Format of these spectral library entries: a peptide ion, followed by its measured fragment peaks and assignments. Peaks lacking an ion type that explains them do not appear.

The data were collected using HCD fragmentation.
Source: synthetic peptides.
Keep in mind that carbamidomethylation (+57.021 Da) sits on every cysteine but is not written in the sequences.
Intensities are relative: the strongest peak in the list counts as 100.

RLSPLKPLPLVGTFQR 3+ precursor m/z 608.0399
120.081	38	F immonium
173.129	11	internal LS-CO
175.119	24	y1
183.149	69	internal PL-CO
201.123	11	internal LS
211.144	45	internal PL
226.154	6	internal KP
310.213	7	internal PLV
339.239	7	internal PLK
357.222	10	b3
396.757	23	b7++
450.248	6	y3
453.301	23	b8++
459.261	26	y8++
539.368	19	a5
567.361	35	b5
678.434	8	b6-NH3
695.457	63	b6
707.384	55	y6
820.467	21	y7
877.600	23	a8
905.594	23	b8
917.520	100	y8
1127.661	13	y10
Certainty: very strong, 99%

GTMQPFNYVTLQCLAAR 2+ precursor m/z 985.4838
101.070	3	Q immonium
104.052	8	M immonium
175.117	7	y1
246.155	5	y2
260.106	26	internal MQ
262.121	3	a3
272.107	19	b3-H2O
290.115	6	b3
317.193	6	y3
359.170	8	internal PFN
400.165	9	b4-H2O
418.177	14	b4
430.274	4	y4
522.231	7	internal PFNY
590.310	11	y5
621.304	5	internal PFNYV
662.299	5	b6
718.365	20	y6
759.316	5	b7-NH3
767.896	3	y13-H2O++
768.387	6	y13-NH3++
776.902	48	y13++
831.456	14	y7
831.917	14	y14-H2O++
840.933	5	y14++
897.921	3	y15-NH3++
922.376	6	b8-NH3
932.499	50	y8
939.405	5	b8
976.477	9	precursor-H2O++
1020.457	3	b9-H2O
1031.566	39	y9
1038.470	3	b9
1194.635	27	y10
1308.666	22	y11
1455.739	8	y12
1535.788	3	y13-NH3
1552.796	100	y13
Certainty: very strong, 99%

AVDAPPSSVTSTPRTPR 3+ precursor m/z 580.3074
141.102	1	internal AP-CO
143.118	24	a2
159.076	1	internal DA-CO
169.097	1	internal AP
171.113	14	b2
175.119	1	y1
187.071	1	internal DA
215.103	2	internal VD
272.171	1	y2
286.139	23	b3
329.183	3	a4
357.177	4	b4
551.304	2	y10++
594.819	4	y11++
634.342	2	y12-H2O++
643.346	36	y12++
682.867	5	y13-H2O++
683.362	12	y13-NH3++
691.872	100	y13++
718.389	1	y14-H2O++
727.392	31	y14++
775.903	2	y15-H2O++
776.396	3	y15-NH3++
784.905	46	y15++
Certainty: very strong, 99%

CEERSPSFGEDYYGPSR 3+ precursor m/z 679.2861
120.081	65	F immonium
133.043	11	a1
136.076	69	Y immonium
155.081	4	internal GP
157.097	5	internal SP-CO
159.077	7	internal GE-CO
175.119	18	y1
180.105	4	y3++
185.092	5	internal SP
187.071	13	internal GE
205.097	5	internal FG
242.113	4	internal GPS
245.079	4	internal ED
262.086	14	a2
262.151	4	y2
290.081	9	b2
302.098	11	internal GED
334.140	4	internal FGE
342.177	16	y3-NH3
359.203	20	y3
399.199	24	y4-NH3
414.668	9	b7-H2O++
416.225	100	y4
423.674	5	b7++
449.168	5	internal FGED
525.721	4	b9++
562.262	8	y5-NH3
575.223	12	b4
579.289	88	y5
634.259	10	a5
645.229	7	b5-NH3
662.255	20	b5
742.352	57	y6
818.346	20	a7
828.331	23	b7-H2O
846.341	38	b7
857.379	40	y7
873.891	5	y15++
874.392	6	y15++ isotope
965.412	15	a8
968.404	4	y8-H2O
986.418	10	y8
993.409	10	b8
1022.434	5	a9
1025.434	5	y9-H2O
1043.443	28	y9
1050.429	12	b9
1179.473	6	b10
1190.508	6	y10
1294.500	24	b11
Certainty: very strong, 99%

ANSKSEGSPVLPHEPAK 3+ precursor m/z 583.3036
129.102	4	y1-H2O
130.086	2	y1-NH3
147.113	4	y1
169.133	2	internal PV-CO
186.087	5	b2
197.129	4	internal PV
216.135	2	internal SK
235.119	4	internal PH
291.155	4	y5++
310.211	3	internal PVL
315.203	11	y3
339.682	39	y6++
364.161	5	internal PHE
372.170	3	b8-H2O++
381.175	3	b8++
396.224	14	y7++
420.696	14	b9-H2O++
426.234	2	y4-H2O
429.701	25	b9++
444.245	4	y4
477.244	2	internal LPHE
479.236	11	b10++
494.285	22	y9++
521.610	4	y15+++
526.774	3	b11-H2O++
527.266	2	b11-NH3++
532.249	2	internal PHEPA
535.777	6	b11++
559.628	2	y16+++
566.313	2	y11++
577.302	11	precursor-H2O+++
581.305	6	y5
617.292	2	b6
652.834	2	b13++
660.347	3	y6-H2O
674.344	8	y13++
678.356	100	y6
717.353	8	b14++
738.397	4	y14++
743.332	13	b8-H2O
761.342	24	b8
781.911	8	y15++
791.441	21	y7
801.401	6	b16++
890.506	6	y8
939.450	5	b10-H2O
957.463	37	b10
987.564	6	y9
1052.530	2	b11-H2O
1070.547	11	b11
Certainty: very strong, 99%